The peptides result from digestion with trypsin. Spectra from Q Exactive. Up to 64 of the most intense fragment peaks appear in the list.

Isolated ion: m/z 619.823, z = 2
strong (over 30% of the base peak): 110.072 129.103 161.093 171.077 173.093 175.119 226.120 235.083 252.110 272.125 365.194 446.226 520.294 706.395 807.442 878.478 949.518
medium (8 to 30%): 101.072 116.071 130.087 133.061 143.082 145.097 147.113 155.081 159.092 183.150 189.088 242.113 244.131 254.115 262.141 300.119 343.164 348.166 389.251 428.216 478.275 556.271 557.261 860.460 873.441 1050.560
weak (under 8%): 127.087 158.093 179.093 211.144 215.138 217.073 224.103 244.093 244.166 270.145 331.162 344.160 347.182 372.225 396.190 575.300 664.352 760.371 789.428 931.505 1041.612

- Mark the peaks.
  y1+ +R 175.119 | y3+ +TL 389.251 | y4+ +M 520.294 | y6+ +SV 706.395 | y7+ +T 807.442 | y8+ +A 878.478 | y9+ +A 949.518 | y10+ +T 1050.560 | b2+ +TS 189.088 | y1-NH3+ 158.093 | y3-NH3+ 372.225 | y7-H2O+ 789.428 | y8-H2O+ 860.460 | y9-H2O+ 931.505 | b2-H2O+ 171.077 | b3-H2O+ 272.125 | b4-H2O+ 343.164 | a2+ 161.093 | a3+ 262.141 | internal AA 143.082 | internal TA-CO 145.097 | internal TA-H2O 155.081 | internal TA 173.093 | internal TL 215.138 | internal TAA-H2O 226.120 | internal TAA 244.131 | internal STAA 331.162

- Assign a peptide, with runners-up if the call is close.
  TSTAATSVMTLR - 0.99

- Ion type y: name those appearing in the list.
  y1, y3, y4, y6, y7, y8, y9 and y10.

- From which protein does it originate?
  Ribosome biogenesis protein ytm1 (ytm1, Q9C2I5), residues 369 to 380.

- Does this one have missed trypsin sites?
  None.